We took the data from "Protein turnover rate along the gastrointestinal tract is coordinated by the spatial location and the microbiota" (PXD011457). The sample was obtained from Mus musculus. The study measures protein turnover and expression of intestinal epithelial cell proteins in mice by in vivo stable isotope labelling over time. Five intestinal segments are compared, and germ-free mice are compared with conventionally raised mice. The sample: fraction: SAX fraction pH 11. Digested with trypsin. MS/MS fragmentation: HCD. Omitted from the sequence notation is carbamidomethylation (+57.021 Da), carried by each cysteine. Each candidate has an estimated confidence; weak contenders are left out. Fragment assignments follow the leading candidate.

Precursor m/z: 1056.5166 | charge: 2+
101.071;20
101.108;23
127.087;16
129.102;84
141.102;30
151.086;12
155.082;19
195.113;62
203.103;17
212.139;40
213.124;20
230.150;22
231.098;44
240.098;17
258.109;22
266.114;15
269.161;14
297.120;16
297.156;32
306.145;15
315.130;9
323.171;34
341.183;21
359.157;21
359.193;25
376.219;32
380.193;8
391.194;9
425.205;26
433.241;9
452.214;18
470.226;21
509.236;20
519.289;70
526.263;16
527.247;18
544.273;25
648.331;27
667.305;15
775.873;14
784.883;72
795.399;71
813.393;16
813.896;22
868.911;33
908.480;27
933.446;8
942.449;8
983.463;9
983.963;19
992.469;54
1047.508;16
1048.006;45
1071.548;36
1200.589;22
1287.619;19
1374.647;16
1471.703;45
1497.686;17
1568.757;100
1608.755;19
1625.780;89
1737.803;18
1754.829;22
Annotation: 519.289 [y4] | 648.331 [y5] | 795.399 [y6] | 908.480 [y7] | 1071.548 [y8] | 1200.589 [y9] | 1287.619 [y10] | 1374.647 [y11] | 1471.703 [y12] | 1568.757 [y13] | 784.883 [y13²⁺] | 1625.780 [y14] | 813.393 [y14²⁺] | 992.469 [y17²⁺] | 230.150 [b2] | 359.193 [b3] | 544.273 [b5] | 983.463 [b17²⁺] | 129.102 [y1-H2O] | 775.873 [y13-H2O²⁺] | 1608.755 [y14-NH3] | 868.911 [y15-NH3²⁺] | 983.963 [y17-NH3²⁺] | 212.139 [b2-H2O] | 213.124 [b2-NH3] | 341.183 [b3-H2O] | 470.226 [b4-NH3] | 526.263 [b5-H2O] | 527.247 [b5-NH3] | 101.108 [a1] | 1047.508 [parent-H2O²⁺] | 1048.006 [parent-NH3²⁺] | 127.087 [internal GP-CO] | 155.082 [internal GP] | 195.113 [internal PP] | 203.103 [internal TE-CO] | 231.098 [internal TE] | 240.098 [internal EQ-H2O] | 258.109 [internal EQ] | 297.120 [internal EQG-H2O] | 315.130 [internal EQG] | 359.157 [internal TEQ] | 380.193 [internal QGPP] | 101.071 [imm Q] | 813.896 [y14²⁺+i]
Possible identities:
  KTEQGPPSSEYIFERESK | firm, 99%
Modifications: none | Cleavages seen: 15 of 17 | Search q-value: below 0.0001 | From protein: Ornithine aminotransferase, mitochondrial (Oat, P29758) | Protein positions: 32-49 | Observed mass: 2111.019 Da